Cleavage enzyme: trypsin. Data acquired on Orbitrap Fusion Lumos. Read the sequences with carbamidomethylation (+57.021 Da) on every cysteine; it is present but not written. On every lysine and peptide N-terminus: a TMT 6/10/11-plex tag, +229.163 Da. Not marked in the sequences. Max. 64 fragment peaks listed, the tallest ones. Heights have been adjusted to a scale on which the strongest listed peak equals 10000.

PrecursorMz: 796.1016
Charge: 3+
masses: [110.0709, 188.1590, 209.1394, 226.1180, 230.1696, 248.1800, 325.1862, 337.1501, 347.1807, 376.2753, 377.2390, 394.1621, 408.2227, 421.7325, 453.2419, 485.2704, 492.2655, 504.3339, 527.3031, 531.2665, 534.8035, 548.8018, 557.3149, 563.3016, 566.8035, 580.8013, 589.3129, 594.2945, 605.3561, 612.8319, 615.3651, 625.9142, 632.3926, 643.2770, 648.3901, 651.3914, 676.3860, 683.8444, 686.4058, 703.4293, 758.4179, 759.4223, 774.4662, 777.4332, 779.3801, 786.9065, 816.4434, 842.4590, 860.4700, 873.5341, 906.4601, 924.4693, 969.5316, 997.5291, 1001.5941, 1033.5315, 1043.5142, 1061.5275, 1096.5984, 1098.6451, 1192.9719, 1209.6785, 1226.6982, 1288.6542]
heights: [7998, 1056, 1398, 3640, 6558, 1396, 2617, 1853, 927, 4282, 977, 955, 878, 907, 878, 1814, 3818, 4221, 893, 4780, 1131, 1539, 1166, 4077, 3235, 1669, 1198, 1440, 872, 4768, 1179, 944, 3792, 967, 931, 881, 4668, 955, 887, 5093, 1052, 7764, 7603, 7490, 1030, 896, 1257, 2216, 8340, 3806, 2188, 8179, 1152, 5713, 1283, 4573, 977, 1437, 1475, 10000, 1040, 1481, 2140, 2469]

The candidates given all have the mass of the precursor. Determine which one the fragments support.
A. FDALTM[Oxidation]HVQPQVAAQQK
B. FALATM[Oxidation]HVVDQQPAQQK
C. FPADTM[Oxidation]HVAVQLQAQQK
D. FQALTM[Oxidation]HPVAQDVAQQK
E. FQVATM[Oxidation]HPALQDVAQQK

A, FDALTM[Oxidation]HVQPQVAAQQK. Matched b and y ion counts: 19 for A, 5 for B, 5 for C, 5 for D and 6 for E.

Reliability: almost certain, 99%
Peak annotations:
  376.2753 y1
  504.3339 y2
  632.3926 y3
  703.4293 y4
  774.4662 y5
  873.5341 y6
  1001.5941 y7
  1098.6451 y8
  1226.6982 y9
  377.2390 b1
  492.2655 b2
  563.3016 b3
  676.3860 b4
  777.4332 b5
  924.4693 b6
  1061.5275 b7
  531.2665 b7++
  580.8013 b8++
  1288.6542 b9
  615.3651 y3-NH3
  686.4058 y4-NH3
  1209.6785 y9-NH3
  759.4223 b5-H2O
  860.4700 b6-CH4SO
  906.4601 b6-H2O
  997.5291 b7-CH4SO
  1043.5142 b7-H2O
  1096.5984 b8-CH4SO
  648.3901 a4
  1033.5315 a7
  226.1180 internal-QP
  325.1862 internal-VQP
  453.2419 internal-VQPQ
  110.0709 H immonium
  230.1696 whole tag